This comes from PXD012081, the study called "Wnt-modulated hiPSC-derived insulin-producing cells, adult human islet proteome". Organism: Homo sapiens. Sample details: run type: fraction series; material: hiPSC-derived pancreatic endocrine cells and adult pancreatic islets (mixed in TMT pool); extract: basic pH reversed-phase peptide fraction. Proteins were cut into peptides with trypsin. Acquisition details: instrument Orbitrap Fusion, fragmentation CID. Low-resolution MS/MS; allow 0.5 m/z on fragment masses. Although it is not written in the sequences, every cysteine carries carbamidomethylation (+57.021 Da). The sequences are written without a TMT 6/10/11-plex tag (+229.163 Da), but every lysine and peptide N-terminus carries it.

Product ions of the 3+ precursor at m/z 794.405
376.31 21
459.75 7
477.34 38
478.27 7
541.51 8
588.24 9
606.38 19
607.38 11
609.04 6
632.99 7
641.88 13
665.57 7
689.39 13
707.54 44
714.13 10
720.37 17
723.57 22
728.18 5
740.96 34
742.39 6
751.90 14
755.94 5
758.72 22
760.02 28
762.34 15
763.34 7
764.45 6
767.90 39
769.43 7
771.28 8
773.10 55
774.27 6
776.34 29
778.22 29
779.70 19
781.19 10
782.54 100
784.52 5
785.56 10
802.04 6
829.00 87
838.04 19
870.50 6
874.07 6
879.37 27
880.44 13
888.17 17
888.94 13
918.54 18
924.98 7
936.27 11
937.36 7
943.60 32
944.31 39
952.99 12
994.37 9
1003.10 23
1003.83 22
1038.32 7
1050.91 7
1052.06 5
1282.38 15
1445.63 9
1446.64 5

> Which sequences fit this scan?
TLYLCGTDEYGTATETK 99%

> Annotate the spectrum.
376.31 (y1); 477.34 (y2); 478.27 (y2 M+1); 541.51 (y8-H2O++); 606.38 (y3); 632.99 (b9-H2O++); 641.88 (b9++); 689.39 (y4-H2O); 707.54 (y4); 720.37 (b4); 723.57 (b10++); 742.39 (y12-H2O++); 778.22 (y5); 829.00 (b13-H2O++); 838.04 (b13++); 888.17 (y14++); 918.54 (y7-H2O); 944.31 (b15-H2O++); 952.99 (b15++); 994.37 (b16-H2O++); 1003.83 (b16++); 1445.63 (b10); 1446.64 (b10 M+1)

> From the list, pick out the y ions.
y1, y2, y3, y4, y5 and y14.

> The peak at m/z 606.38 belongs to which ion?
m/z 606.38 is due to y3, that is, the last 3 residues (ETK), charge 1+.

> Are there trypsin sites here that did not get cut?
It has none.